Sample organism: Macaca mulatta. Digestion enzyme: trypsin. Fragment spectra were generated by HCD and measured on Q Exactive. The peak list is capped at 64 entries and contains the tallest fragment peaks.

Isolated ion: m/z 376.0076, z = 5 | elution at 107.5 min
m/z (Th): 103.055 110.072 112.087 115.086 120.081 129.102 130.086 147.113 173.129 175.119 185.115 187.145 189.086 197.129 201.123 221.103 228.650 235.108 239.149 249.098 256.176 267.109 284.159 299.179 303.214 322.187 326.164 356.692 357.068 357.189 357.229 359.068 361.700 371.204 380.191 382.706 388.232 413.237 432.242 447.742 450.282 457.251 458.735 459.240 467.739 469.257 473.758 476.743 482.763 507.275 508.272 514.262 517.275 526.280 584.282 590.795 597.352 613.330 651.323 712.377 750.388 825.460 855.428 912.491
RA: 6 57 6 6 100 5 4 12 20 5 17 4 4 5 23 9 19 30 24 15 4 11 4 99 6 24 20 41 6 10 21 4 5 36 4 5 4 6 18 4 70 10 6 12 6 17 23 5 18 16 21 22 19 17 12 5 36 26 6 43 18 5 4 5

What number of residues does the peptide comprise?
A total of 15 residues.

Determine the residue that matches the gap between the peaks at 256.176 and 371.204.
The distance between the peaks is 115.028, which fits the residue mass of aspartate (D), 115.027.

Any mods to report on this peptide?
Modifications to report: none.

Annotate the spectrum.
147.113 [y1], 303.214 [y2], 450.282 [y3], 597.352 [y4], 299.179 [y4++], 712.377 [y5], 356.692 [y5++], 825.460 [y6], 413.237 [y6++], 912.491 [y7], 507.275 [y8++], 256.176 [b2], 371.204 [b3], 613.330 [b5], 750.388 [b6], 432.242 [b7++], 482.763 [b8++], 526.280 [b9++], 129.102 [y1-H2O], 130.086 [y1-NH3], 447.742 [y7-H2O++], 239.149 [b2-NH3], 120.081 [b2-NH3++], 473.758 [b8-H2O++], 517.275 [b9-H2O++], 173.129 [internal SL-CO], 189.086 [internal TS], 201.123 [internal SL], 249.098 [internal EH-H2O], 267.109 [internal EH], 380.191 [internal IEH], 514.262 [internal RDIE], 110.072 [immonium H], 112.087 [immonium R-NH3]

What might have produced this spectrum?
VRDIEHLTSLDFFRK - confident, 99%

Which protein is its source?
Autotaxin (ENPP2, F6YGP1), residues 998 to 1012.

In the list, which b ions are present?
b2, b3, b5, b6, b7, b8 and b9.

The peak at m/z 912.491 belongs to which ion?
The m/z 912.491 peak is y7, meaning the last 7 residues (SLDFFRK), charge 1+.

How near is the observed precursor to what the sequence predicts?
The error is +0.7 ppm relative to the theoretical m/z of 376.0073.